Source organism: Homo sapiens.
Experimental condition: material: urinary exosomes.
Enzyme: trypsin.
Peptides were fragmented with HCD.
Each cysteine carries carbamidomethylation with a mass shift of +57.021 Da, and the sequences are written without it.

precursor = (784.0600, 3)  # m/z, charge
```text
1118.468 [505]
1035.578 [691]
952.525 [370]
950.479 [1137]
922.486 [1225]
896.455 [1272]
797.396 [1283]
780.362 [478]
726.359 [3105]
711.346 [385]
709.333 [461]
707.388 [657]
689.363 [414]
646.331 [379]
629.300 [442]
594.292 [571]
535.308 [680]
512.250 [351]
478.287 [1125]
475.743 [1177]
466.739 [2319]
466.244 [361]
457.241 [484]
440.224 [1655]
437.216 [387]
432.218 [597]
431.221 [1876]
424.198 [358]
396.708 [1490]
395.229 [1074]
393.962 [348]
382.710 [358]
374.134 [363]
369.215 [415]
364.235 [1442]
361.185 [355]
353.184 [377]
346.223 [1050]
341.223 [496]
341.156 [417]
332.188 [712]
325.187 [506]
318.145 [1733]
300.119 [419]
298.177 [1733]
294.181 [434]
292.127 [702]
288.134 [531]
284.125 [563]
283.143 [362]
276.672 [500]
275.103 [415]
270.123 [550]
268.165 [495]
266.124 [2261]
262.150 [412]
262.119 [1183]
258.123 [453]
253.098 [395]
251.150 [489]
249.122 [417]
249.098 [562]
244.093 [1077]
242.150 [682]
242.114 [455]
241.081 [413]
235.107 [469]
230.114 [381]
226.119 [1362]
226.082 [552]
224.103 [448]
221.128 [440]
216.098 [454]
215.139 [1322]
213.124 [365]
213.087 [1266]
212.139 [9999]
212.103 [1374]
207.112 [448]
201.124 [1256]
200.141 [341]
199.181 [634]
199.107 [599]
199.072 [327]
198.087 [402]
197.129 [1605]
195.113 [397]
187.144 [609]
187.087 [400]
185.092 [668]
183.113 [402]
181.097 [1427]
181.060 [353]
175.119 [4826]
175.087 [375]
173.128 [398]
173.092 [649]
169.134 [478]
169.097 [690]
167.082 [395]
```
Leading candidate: LRAHGQESAIFNEVAPGYFSR with an M+1 precursor (confidence 85%)
Calculated mass: 2348.1662 Da
Matched intensity: 37%
Bond coverage: 12 of 20
Protein match: Secreted and transmembrane protein 1 (SECTM1, Q8WVN6)
Organism: Homo sapiens
Ion assignments:
m/z 175.12: y1
m/z 226.12: internal-APG
m/z 262.15: y2
m/z 266.12: internal-AHG
m/z 268.17: internal-VAP
m/z 318.15: internal-PGY
m/z 325.19: internal-VAPG
m/z 332.19: b6^2+
m/z 396.71: b7^2+
m/z 431.22: b8-18^2+
m/z 440.22: b8^2+
m/z 466.74: b9-18^2+
m/z 475.74: b9^2+
m/z 478.29: b4
m/z 535.31: b5
m/z 629.30: y5
m/z 709.33: y6-17
m/z 726.36: y6
m/z 780.36: y7-17
m/z 797.40: y7
m/z 896.46: y8
m/z 922.49: a9
m/z 950.48: b9